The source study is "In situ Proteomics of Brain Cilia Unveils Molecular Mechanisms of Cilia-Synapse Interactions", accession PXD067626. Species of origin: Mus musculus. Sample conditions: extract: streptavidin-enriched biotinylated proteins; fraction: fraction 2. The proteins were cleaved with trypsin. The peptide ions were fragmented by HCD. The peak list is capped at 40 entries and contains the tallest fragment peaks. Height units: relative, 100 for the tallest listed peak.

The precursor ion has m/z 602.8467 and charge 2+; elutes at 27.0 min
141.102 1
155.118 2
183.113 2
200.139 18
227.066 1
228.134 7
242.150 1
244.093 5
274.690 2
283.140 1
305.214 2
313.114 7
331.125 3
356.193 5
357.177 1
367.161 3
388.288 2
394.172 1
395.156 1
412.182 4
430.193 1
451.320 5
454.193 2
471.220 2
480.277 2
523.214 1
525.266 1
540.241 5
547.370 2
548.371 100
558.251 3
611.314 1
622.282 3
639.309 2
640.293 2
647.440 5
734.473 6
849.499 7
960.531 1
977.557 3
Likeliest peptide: NIQDSVPK[TMTpro]
ID confidence: 99%
PTMs: a TMTpro tag on K8 | Formula: C46[13C]7H90N12[15N]2O17 | Theoretical neutral mass: 1203.6784 Da | Share of listed intensity explained: 86% | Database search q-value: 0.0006 | From protein: Dynamin-1-like protein (Dnm1l, Q8K1M6) | Protein positions: 661-668 | Organism: Mus musculus | Precursor neutral mass: 1203.679 Da | Order taken from the database: N1-I2
Interpreted peaks: 451.32: y1 | 548.37: y2 | 647.44: y3 | 734.47: y4 | 849.50: y5 | 977.56: y6 | 228.13: b2 | 356.19: b3 | 471.22: b4 | 558.25: b5 | 960.53: y6-NH3 | 480.28: y6-H2O++ | 454.19: b4-NH3 | 540.24: b5-H2O | 639.31: b6-H2O | 640.29: b6-NH3 | 200.14: a2 | 242.15: int IQ | 244.09: int QD | 313.11: int QDS-H2O | 331.13: int QDS | 357.18: int IQD | 430.19: int QDSV | 305.21: tag ion